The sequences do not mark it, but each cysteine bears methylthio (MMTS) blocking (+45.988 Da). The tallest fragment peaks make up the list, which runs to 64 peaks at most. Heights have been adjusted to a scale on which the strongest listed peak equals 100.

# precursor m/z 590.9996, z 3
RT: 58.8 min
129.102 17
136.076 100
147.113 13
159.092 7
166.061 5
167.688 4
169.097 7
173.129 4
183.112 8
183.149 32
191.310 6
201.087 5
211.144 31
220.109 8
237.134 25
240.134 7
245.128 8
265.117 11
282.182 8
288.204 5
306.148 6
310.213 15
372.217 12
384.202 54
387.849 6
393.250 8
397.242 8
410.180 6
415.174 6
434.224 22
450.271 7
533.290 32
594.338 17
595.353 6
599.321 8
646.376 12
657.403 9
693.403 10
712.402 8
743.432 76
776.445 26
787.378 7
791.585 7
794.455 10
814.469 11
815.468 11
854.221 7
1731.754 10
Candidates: {"VHFPLVTYAPIVSAEK": "very high"}
Modifications: none
Molecular formula: C85H131N19O22
Calculated mass: 1769.9716 Da
Precursor mass error: +3.0 ppm
Intensity explained: 78%
Bond coverage: 11 of 15
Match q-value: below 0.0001
Neutral mass: 1769.977 Da
Order taken from the database: V1-H2, P4-L5, S13-E15
Labelled peaks:
y1-18 129.102
imm Y 136.076
y1 147.113
internal-AP 169.097
internal-PL-28 183.149
internal-AE 201.087
internal-PL 211.144
b2 237.134
internal-FP 245.128
internal-TY 265.117
internal-API 282.182
internal-PLV 310.213
y7(2+) 372.217
b3 384.202
internal-PIVS 397.242
y4 434.224
y5 533.290
b5 594.338
y6 646.376
b6 693.403
y7 743.432
b7-18 776.445
b7 794.455
y8 814.469
y8 13C 815.468

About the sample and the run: Sample species: Diaphorina citri. Cleaved with trypsin. What were the spectra measured on? Q Exactive.